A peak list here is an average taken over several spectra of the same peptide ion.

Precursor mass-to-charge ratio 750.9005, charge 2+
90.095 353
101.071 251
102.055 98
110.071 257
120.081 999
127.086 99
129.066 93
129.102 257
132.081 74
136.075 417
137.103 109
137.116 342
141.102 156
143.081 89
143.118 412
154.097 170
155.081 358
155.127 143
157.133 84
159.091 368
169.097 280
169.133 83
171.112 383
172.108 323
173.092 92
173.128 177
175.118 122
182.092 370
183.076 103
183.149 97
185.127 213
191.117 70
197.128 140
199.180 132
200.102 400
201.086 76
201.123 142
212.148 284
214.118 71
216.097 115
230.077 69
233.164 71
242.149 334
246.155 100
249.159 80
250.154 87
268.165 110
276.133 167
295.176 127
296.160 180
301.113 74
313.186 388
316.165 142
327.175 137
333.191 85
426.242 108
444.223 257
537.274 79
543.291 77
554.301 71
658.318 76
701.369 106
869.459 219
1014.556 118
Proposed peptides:
  QAIFATPAFQVDGK[Label:13C(6)15N(2)] | 99%
Intensity explained: 43%; Stretches of unproven order: Q1-A2, F4-T6, P7-A8
Fragment annotation:
ion	m/z
a1	101.07
F immonium	120.08
y1-H2O	137.12
y1	155.13
a2	172.11
b2-H2O	182.09
b2-NH3	183.08
b2	200.10
y2	212.15
b3-H2O	295.18
b3-NH3	296.16
b3	313.19
int. PAF	316.17
y3	327.18
y4	426.24
int. PAFQ	444.22
y5-NH3	537.27
int. PAFQV	543.29
y5	554.30
int. PAFQVD	658.32
y6	701.37
y8	869.46

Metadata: The specimen is from Escherichia coli. The fragments were produced by HCD.